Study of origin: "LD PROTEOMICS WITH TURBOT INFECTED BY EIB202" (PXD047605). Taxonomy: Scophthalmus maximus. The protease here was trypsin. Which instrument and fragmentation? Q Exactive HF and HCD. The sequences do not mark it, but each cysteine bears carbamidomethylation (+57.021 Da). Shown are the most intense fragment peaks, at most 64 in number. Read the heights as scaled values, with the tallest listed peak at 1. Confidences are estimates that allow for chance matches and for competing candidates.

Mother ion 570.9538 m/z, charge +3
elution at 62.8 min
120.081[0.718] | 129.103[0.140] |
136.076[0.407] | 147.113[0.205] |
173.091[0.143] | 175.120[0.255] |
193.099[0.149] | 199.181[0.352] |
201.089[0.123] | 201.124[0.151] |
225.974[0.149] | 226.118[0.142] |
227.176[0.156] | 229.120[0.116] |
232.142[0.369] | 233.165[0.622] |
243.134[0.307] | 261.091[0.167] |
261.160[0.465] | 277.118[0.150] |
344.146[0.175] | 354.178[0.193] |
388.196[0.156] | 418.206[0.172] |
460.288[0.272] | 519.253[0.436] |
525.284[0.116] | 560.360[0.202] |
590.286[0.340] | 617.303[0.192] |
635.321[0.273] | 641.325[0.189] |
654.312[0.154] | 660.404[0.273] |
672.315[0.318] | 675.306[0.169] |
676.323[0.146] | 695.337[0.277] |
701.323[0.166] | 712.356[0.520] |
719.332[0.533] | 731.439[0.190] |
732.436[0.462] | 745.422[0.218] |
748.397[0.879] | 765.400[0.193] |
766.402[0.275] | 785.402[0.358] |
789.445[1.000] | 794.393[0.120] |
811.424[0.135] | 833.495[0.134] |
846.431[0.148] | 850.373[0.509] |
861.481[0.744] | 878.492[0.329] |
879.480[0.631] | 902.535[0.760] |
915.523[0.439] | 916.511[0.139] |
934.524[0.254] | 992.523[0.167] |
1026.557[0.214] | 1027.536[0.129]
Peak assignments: b6 at 748.397, b7 at 861.481, y7 at 719.332, y8 at 850.373, y5 at 519.253, immonium Y at 136.076, y2 at 232.142, y6 at 590.286, b5 at 635.321, y1 at 175.120, b5-H2O at 617.303, y4 at 418.206, b8 at 992.523, y7-H2O at 701.323
Best match: RDYLSLIMEATADGR
Est. probability: 0.99
Not ruled out: -
PTMs: none | Elemental formula: C72H119N21O25S | Precursor error: -0.6 ppm | Intensity explained: 29% | Backbone bonds with an ion: 9 of 14 | Measured neutral mass: 1709.840 Da | Residues the ladder does not order: R1-S5, A12-D13